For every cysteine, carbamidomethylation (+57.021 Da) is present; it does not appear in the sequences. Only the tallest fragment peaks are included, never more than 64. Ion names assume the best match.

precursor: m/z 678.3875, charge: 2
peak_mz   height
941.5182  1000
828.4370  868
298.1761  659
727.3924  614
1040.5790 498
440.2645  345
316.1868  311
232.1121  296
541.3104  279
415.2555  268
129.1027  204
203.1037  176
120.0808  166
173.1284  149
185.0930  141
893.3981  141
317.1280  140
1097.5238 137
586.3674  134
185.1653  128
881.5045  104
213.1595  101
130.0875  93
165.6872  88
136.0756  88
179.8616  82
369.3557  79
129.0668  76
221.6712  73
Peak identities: 941.5182 is y8; 828.4370 is y7; 298.1761 is b3-H2O; 727.3924 is y6; 1040.5790 is y9; 440.2645 is y4; 316.1868 is b3; 541.3104 is y5; 415.2555 is b4; 203.1037 is b2; 185.0930 is b2-H2O; 185.1653 is int. IV-CO; 213.1595 is int. IV
Peptide: TTIVITWTPAPR, near certain, 99%
PTMs: none
Calculated monoisotopic mass: 1354.7609 Da
Error: -0.3 ppm
Backbone bonds with an ion: 7 of 11
Termini: one end was not made by the enzyme
Residues whose order the peaks leave open: P9-R12

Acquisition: Origin (species): Homo sapiens. Conditions of this sample: strain: HEK293T; material: cell lysate immunoprecipitate; genotype: overexpression of tagged ZMYND8, ubiquitin and SPOP. Cleavage enzyme: trypsin. MS/MS acquired on LTQ Orbitrap Elite. Charge deconvolution was applied to those fragments whose charge was readable.